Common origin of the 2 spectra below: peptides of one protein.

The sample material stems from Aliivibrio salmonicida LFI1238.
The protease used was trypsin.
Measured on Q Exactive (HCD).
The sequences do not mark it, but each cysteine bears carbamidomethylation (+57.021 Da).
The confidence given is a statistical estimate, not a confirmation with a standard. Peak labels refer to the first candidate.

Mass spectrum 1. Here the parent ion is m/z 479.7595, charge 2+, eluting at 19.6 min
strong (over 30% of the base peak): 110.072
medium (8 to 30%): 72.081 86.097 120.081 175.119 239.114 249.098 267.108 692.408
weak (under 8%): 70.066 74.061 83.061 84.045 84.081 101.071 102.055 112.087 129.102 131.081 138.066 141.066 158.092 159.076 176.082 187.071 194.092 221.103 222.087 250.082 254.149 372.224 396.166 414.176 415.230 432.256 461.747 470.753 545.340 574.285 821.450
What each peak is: {"84.045": "imm(E-H2O)", "86.097": "imm(L/I)", "102.055": "imm(E)", "110.072": "imm(H)", "112.087": "imm(R-NH3)", "120.081": "imm(F)", "158.092": "y1-NH3", "175.119": "y1", "239.114": "a2", "249.098": "b2-H2O", "267.108": "b2", "396.166": "b3-H2O", "414.176": "b3", "415.230": "y4-NH3", "432.256": "y4", "470.753": "p-H2O(2+)", "545.340": "y5", "692.408": "y6", "821.450": "y7"}
ID: HEFLSGIR (firm, 99%)

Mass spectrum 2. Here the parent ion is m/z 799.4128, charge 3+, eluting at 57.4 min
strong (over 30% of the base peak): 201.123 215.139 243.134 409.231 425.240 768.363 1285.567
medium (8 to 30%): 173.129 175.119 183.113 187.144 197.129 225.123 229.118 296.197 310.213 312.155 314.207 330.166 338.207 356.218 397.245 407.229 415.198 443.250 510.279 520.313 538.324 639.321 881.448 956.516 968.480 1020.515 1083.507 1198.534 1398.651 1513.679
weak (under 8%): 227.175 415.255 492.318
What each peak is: {"173.129": "internal LS-CO", "175.119": "y1", "183.113": "internal LS-H2O", "201.123": "internal LS", "215.139": "a2", "225.123": "b2-H2O", "227.175": "internal IL", "229.118": "internal LD", "243.134": "b2", "296.197": "internal ILS-H2O", "312.155": "internal TLD-H2O", "314.207": "internal ILS", "330.166": "internal TLD", "338.207": "b3-H2O", "356.218": "b3", "409.231": "y3", "415.255": "a4", "425.240": "b4-H2O", "443.250": "b4", "510.279": "y4", "538.324": "b5-H2O", "639.321": "y5", "768.363": "y6", "881.448": "y7", "968.480": "y8", "1083.507": "y9", "1198.534": "y10", "1285.567": "y11", "1398.651": "y12", "1513.679": "y13"}
ID: EILSLLTLDLSDDSLEETPHR (firm, 99%)

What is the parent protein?
GTP cyclohydrolase 1 (folE, B6EGN8).

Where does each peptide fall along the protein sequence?
EILSLLTLDLSDDSLEETPHR (44-64), HEFLSGIR (210-217).

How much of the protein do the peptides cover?
Residues covered: 29; residues in the protein: 217; coverage: 13%.